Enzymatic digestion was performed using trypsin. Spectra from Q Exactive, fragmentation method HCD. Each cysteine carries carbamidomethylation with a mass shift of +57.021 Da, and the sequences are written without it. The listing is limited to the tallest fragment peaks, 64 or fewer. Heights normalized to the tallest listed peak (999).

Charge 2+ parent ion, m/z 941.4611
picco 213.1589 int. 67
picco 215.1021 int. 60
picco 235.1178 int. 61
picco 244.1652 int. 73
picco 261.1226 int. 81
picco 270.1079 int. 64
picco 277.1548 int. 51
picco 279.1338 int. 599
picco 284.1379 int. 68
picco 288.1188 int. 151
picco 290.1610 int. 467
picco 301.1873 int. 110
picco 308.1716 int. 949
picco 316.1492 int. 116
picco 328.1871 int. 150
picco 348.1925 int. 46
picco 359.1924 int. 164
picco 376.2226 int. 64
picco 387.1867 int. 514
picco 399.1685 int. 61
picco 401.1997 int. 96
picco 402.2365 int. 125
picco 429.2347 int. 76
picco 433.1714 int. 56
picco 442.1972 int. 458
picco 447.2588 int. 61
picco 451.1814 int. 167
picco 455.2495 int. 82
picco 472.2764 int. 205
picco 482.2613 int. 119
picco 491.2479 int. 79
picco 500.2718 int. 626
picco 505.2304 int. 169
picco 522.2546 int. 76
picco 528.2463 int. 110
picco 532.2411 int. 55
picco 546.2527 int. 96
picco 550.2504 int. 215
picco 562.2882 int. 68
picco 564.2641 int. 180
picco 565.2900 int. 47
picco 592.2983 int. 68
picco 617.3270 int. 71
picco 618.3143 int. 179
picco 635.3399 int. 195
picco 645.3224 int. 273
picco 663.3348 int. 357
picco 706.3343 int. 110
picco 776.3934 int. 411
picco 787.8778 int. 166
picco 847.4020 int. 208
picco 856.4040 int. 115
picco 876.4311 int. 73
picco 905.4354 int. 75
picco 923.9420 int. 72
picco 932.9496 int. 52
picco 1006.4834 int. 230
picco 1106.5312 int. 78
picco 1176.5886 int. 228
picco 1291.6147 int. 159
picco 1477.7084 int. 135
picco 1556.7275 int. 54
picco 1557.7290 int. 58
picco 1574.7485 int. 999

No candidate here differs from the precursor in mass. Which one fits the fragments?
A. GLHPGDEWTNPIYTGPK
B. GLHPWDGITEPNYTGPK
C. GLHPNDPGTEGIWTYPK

B, that is, GLHPWDGITEPNYTGPK. Counting the matched b and y ions gives 10 for A, 16 for B and 6 for C.

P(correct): 0.99
Peak labels:
mz,ion
235.1178,internal HP
244.1652,y_2
284.1379,internal PW
290.1610,b_3-H2O
301.1873,y_3
308.1716,b_3
387.1867,internal DGIT
399.1685,internal PWD
401.1997,internal GITE
402.2365,y_4
706.3343,b_6
776.3934,y_7
787.8778,y_14++
847.4020,y_15-H2O++
856.4040,y_15++
876.4311,b_8
905.4354,y_8
932.9496,p-NH3++
1006.4834,y_9
1106.5312,b_10
1176.5886,y_11
1291.6147,y_12
1477.7084,y_13
1556.7275,y_14-H2O
1557.7290,y_14-NH3
1574.7485,y_14